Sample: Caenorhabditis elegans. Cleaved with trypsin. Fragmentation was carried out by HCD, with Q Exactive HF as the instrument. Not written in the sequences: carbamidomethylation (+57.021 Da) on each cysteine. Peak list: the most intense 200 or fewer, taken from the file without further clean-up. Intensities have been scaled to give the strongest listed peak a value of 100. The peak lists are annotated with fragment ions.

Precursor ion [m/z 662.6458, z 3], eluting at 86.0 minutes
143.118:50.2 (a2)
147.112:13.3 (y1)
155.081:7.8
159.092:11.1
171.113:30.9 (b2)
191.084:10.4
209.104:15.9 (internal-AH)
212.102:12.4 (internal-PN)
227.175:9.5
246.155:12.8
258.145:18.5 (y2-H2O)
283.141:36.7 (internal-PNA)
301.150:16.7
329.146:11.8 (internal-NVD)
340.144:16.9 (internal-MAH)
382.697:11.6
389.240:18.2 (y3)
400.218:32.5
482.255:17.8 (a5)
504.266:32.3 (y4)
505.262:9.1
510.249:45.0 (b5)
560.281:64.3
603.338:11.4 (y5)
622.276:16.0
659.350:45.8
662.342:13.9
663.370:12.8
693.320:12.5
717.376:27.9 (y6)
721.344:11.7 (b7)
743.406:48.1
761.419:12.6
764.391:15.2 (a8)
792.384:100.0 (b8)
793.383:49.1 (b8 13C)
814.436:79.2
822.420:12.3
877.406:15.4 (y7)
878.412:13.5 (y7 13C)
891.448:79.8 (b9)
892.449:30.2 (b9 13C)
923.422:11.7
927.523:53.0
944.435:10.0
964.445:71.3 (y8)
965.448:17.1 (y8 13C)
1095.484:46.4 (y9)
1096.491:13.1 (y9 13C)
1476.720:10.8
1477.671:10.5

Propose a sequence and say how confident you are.
VAMAHPNAVMSCNVDLEK - near certain, 99%

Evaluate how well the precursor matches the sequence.
Error in ppm: -0.7 (calculated m/z 662.6462).

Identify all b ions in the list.
b2, b5, b7, b8 and b9.

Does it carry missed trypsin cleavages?
No.